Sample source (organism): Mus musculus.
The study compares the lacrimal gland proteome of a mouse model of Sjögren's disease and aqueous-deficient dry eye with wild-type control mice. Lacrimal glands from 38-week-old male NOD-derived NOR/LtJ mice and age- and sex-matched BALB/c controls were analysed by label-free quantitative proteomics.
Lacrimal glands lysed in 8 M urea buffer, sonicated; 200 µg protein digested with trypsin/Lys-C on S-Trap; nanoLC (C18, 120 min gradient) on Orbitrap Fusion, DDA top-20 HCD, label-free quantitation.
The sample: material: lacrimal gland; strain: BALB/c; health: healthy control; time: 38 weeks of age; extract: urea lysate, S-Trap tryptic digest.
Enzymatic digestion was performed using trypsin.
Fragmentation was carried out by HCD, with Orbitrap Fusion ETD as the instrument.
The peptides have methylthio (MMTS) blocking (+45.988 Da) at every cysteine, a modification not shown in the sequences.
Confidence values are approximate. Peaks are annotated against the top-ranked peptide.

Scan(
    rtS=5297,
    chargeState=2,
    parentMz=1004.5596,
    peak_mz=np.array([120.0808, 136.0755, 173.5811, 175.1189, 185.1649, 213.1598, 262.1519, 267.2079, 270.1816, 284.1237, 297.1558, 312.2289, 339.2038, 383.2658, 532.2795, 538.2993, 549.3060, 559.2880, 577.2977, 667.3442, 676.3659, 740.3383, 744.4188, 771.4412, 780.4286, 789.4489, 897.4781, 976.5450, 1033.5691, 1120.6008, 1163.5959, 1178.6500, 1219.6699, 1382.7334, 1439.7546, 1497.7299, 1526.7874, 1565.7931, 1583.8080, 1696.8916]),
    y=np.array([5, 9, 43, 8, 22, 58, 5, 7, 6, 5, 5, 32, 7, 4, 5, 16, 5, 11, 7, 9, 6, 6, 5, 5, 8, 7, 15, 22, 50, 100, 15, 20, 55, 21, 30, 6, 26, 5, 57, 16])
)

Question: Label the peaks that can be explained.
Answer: y1 +R at 175.1189 | y2 +S at 262.1519 | y4 +YL at 538.2993 | y5 +E at 667.3442 | y6 +L at 780.4286 | y8 +PV at 976.5450 | y9 +G at 1033.5691 | y10 +S at 1120.6008 | y11 +V at 1219.6699 | y12 +Y at 1382.7334 | y13 +G at 1439.7546 | y14 +S at 1526.7874 | y15 +G at 1583.8080 | y16 +L at 1696.8916 | b2 +VL at 213.1598 | b3 +V at 312.2289 | b8 at 789.4489 | y15-H2O at 1565.7931 | b8-H2O at 771.4412 | a2 at 185.1649 | int(VLG) at 270.1816 | int(LVLG) at 383.2658 | imm(Y) at 136.0755

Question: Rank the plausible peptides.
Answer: VLVLGSGYVSGPVLEYLSR
Probability correct: 0.99
Not ruled out: n/a

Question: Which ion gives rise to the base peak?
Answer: m/z 1120.6008 represents y10, namely the last 10 residues (SGPVLEYLSR), charge 1+.

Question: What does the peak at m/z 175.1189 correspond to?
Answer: The signal at m/z 175.1189 is annotated y1: the last residue (R), charge 1+.

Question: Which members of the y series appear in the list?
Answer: y1, y2, y4, y5, y6, y8, y9, y10, y11, y12, y13, y14, y15 and y16.